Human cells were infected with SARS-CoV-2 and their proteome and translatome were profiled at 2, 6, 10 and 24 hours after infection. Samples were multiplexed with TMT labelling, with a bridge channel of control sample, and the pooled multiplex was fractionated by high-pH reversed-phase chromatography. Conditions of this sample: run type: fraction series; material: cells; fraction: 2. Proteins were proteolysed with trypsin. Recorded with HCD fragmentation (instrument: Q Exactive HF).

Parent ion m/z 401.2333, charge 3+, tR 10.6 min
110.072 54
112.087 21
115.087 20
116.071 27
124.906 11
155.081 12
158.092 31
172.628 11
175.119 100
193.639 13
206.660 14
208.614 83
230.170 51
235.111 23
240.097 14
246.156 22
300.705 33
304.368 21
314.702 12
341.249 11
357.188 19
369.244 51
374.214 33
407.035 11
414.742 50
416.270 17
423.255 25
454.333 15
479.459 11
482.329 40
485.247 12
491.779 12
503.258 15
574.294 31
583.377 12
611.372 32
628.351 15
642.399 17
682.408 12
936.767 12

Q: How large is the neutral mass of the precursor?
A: Multiplying (m/z − 1.00728) by 3 gives a neutral mass of 1200.678 Da.

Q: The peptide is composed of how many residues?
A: 8 residues.

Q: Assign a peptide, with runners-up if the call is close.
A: (+229.16)-RLEAEQAR
Assignment confidence: confident
Runners-up: none in contention

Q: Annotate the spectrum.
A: 112.087: imm(R-NH3) | 158.092: y1-NH3 | 175.119: y1 | 193.639: b1^2 | 230.170: tag ion | 246.156: y2 | 314.702: b3^2 | 357.188: y3-NH3 | 374.214: y3 | 414.742: b5^2 | 482.329: b2-NH3 | 485.247: y4-H2O | 503.258: y4 | 574.294: y5 | 611.372: b3-NH3 | 682.408: b4-NH3

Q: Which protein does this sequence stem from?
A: Ensconsin (MAP7, Q14244), residues 533 to 540.

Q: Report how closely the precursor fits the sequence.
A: The calculated m/z comes out at 401.2332, for an error of +0.2 ppm.

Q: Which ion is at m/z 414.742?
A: m/z 414.742, ion b5^2, the first 5 residues (RLEAE), charge 2+.